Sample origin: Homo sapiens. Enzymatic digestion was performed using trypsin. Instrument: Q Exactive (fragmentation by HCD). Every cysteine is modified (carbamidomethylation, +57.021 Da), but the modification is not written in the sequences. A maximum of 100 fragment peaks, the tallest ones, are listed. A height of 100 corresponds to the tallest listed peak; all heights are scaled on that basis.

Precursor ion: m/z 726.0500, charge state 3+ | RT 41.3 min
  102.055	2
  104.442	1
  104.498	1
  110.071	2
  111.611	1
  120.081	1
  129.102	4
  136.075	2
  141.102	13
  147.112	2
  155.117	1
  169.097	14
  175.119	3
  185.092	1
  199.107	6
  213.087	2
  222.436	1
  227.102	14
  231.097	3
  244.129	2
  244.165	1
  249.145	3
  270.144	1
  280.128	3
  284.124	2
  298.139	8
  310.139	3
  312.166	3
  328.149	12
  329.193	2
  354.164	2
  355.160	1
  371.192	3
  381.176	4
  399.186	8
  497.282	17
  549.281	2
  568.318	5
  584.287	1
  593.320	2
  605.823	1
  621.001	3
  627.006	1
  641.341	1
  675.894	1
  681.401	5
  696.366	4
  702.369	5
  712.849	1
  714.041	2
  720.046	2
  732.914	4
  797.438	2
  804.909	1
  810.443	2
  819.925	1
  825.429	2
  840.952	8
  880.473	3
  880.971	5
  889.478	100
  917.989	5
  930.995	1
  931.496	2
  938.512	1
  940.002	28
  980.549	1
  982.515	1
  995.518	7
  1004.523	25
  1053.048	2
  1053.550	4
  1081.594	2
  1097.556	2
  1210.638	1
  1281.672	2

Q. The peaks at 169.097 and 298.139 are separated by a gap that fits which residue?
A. The peaks are 129.042 apart, matching glutamate (E) with residue mass 129.043.

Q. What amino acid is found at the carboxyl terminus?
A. The residue is arginine (R).

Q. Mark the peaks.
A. 175.119 y1 +R; 329.193 y3 +PG; 497.282 y5 +PA; 249.145 y5++; 568.318 y6 +A; 681.401 y7 +L; 810.443 y8 +E; 980.549 y10 +GL; 1081.594 y11 +T; 675.894 y13++ +LR; 732.914 y14++ +N; 797.438 y15++ +E; 840.952 y16++ +S; 889.478 y17++ +P; 940.002 y18++ +T; 627.006 y18+++; 1004.523 y19++ +E; 1053.048 y20++ +P; 702.369 y20+++; 169.097 b2 +AP; 298.139 b3 +E; 399.186 b4 +T; 804.909 b15++; 312.166 y3-NH3; 880.473 y17-H2O++; 880.971 y17-NH3++; 930.995 y18-H2O++; 931.496 y18-NH3++; 995.518 y19-H2O++; 280.128 b3-H2O; 381.176 b4-H2O; 141.102 a2; 270.144 a3; 371.192 a4; 720.046 precursor-H2O+++; 185.092 internal PS; 199.107 internal TP; 213.087 internal ET-H2O; 227.102 internal PE; 231.097 internal ET; 310.139 internal PET-H2O; 328.149 internal PET; 102.055 immonium E; 1053.550 y20++ isotope

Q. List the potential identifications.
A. APETPSENLRTGLELAPAPGR
Estimated probability: 99%